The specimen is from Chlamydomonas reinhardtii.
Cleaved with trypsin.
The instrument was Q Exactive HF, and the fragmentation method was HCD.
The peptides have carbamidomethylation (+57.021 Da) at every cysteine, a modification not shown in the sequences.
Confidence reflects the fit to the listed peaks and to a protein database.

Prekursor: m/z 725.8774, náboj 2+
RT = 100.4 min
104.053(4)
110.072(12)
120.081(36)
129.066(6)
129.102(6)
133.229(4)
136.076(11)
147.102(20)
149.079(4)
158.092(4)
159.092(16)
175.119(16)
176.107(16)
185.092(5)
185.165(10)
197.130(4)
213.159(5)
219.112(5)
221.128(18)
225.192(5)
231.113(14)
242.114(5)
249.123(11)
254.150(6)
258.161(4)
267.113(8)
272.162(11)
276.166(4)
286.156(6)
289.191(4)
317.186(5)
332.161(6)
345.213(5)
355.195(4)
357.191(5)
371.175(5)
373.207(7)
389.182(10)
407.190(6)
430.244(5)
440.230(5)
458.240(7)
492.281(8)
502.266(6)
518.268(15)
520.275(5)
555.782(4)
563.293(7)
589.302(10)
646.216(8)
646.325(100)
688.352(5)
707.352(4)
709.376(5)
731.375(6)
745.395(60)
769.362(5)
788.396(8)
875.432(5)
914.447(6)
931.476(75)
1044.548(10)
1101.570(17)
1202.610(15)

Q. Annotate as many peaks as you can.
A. 175.119 [y1 +R], 276.166 [y2 +T], 518.268 [y5 +GAN], 589.302 [y6 +A], 646.325 [y7 +G], 745.395 [y8 +V], 373.207 [y8(2+)], 931.476 [y9 +W], 1044.548 [y10 +L], 1101.570 [y11 +G], 1202.610 [y12 +T], 249.123 [b2 +FT], 407.190 [b4 +TG], 520.275 [b5 +L], 158.092 [y1-NH3], 258.161 [y2-H2O], 914.447 [y9-NH3], 231.113 [b2-H2O], 332.161 [b3-H2O], 389.182 [b4-H2O], 502.266 [b5-H2O], 688.352 [b6-H2O], 221.128 [a2], 492.281 [a5], 129.066 [GA internal], 254.150 [TGL-H2O internal], 272.162 [TGL internal], 286.156 [WV internal], 357.191 [GLW internal], 458.240 [TGLW internal], 120.081 [imm. F], 159.092 [imm. W]

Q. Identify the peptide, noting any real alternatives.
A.
1. FTTGLWVGAGANTR - 0.99

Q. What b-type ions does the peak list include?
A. b2, b4 and b5.